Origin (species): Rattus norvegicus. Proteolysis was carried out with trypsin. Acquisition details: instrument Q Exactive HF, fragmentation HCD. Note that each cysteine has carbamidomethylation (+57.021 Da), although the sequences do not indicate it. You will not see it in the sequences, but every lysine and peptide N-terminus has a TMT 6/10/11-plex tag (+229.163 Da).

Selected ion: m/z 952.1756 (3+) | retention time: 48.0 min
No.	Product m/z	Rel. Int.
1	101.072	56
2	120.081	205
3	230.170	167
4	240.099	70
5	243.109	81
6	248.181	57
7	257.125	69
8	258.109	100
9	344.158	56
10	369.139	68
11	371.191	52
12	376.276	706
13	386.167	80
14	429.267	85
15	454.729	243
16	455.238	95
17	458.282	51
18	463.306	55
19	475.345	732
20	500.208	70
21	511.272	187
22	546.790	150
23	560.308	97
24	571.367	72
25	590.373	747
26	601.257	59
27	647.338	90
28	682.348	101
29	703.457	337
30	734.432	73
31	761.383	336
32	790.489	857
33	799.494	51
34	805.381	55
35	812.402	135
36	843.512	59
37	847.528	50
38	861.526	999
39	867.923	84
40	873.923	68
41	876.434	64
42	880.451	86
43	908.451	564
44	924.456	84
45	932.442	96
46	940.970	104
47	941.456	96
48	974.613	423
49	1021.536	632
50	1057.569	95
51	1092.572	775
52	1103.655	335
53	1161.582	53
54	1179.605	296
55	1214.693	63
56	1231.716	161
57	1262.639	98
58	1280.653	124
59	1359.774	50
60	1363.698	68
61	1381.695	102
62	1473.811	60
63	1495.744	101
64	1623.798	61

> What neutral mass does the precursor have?
2853.505 Da, from (m/z − 1.00728) × 3.

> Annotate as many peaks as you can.
376.276,y1
475.345,y2
590.373,y3
703.457,y4
790.489,y5
861.526,y6
974.613,y7
1103.655,y8
1231.716,y9
1359.774,y10
1473.811,y11
429.267,b2
560.308,b3
647.338,b4
761.383,b5
908.451,b6
1021.536,b7
1092.572,b8
1179.605,b9
1280.653,b10
1381.695,b11
1495.744,b12
1623.798,b13
843.512,y6-H2O
1214.693,y9-NH3
1262.639,b10-H2O
1363.698,b11-H2O
880.451,a6
240.099,QE-H2O internal
243.109,NQ internal
257.125,QQ internal
258.109,QE internal
344.158,TNQ internal
371.191,QEI internal
386.167,QQE internal
500.208,NQQE internal
101.072,imm Q
120.081,imm F
230.170,whole tag

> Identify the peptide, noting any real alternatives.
{"AQMSNFLASTTNQQEIASLDVK": "99%"}

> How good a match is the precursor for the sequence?
We calculate m/z 952.1722, so the error is +3.6 ppm.

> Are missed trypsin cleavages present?
It has none.

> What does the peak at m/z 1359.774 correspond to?
m/z 1359.774 is identified as y10, representing the last 10 residues (QQEIASLDVK), charge 1+.